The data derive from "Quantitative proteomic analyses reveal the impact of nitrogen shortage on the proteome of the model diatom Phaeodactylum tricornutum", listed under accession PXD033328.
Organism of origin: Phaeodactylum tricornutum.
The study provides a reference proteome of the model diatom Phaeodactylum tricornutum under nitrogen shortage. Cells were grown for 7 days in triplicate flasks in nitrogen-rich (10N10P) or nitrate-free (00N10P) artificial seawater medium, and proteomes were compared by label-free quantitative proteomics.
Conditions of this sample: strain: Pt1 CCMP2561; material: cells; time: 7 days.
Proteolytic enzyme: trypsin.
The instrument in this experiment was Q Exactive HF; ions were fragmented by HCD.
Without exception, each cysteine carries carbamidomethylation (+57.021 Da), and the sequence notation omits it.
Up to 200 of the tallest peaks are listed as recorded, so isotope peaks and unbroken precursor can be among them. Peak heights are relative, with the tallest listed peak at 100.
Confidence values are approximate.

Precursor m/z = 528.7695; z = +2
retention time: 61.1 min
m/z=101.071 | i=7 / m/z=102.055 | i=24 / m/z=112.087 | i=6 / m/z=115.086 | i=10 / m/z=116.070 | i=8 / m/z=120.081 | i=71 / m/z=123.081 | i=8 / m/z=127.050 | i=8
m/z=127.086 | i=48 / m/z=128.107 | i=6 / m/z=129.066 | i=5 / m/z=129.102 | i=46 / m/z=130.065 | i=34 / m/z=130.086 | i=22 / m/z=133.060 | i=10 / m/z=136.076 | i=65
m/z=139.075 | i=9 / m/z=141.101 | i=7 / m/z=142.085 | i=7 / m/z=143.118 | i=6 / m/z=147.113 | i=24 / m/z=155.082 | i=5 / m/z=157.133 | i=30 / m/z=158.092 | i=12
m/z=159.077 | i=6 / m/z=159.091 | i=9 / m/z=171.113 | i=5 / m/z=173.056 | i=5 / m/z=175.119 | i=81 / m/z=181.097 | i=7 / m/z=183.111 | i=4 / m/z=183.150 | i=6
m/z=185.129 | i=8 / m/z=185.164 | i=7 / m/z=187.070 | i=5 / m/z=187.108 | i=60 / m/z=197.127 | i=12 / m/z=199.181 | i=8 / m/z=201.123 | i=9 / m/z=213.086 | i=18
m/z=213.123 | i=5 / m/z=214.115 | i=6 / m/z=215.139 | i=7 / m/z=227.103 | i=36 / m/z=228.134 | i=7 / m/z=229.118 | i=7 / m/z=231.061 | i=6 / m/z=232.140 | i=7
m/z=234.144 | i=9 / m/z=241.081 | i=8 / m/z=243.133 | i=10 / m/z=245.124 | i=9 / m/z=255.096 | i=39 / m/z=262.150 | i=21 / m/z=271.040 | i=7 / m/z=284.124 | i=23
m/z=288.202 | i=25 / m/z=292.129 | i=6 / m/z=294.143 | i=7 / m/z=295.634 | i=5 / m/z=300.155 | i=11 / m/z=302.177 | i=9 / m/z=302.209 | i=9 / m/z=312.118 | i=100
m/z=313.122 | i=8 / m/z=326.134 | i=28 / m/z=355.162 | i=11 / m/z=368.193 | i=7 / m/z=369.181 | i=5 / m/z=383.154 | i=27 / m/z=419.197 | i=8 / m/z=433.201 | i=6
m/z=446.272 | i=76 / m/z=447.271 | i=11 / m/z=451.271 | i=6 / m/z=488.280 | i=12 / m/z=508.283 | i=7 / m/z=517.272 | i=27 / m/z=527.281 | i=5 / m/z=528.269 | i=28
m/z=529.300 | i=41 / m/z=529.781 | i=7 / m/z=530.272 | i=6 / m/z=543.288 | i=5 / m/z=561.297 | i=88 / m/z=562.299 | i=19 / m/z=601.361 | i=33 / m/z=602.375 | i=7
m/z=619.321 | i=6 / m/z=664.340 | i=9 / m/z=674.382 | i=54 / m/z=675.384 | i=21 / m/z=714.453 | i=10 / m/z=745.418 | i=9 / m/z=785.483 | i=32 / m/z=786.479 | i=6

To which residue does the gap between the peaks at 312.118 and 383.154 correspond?
The gap amounts to 71.036; the matching residue is alanine (A) at residue mass 71.037.

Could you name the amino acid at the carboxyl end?
It is arginine (R).

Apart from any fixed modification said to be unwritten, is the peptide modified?
Yes, it carries cyclisation to pyroglutamate on the N-terminus.

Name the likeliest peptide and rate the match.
{"[Gln->pyro-Glu]-QEAALDALSR": "secure"}

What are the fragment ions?
101.071 -> imm(Q), 102.055 -> imm(E), 112.087 -> imm(R-NH3), 158.092 -> y1-NH3+, 175.119 -> y1+, 213.086 -> a2+, 241.081 -> b2+, 245.124 -> y2-NH3+, 262.150 -> y2+, 284.124 -> a3+, 300.155 -> internal ALD, 312.118 -> b3+, 313.122 -> b3+ isotope, 355.162 -> a4+, 383.154 -> b4+, 446.272 -> y4+, 447.271 -> y4+ isotope, 543.288 -> y5-H2O+, 561.297 -> y5+, 562.299 -> y5+ isotope, 674.382 -> y6+, 675.384 -> y6+ isotope, 745.418 -> y7+

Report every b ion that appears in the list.
b2, b3 and b4.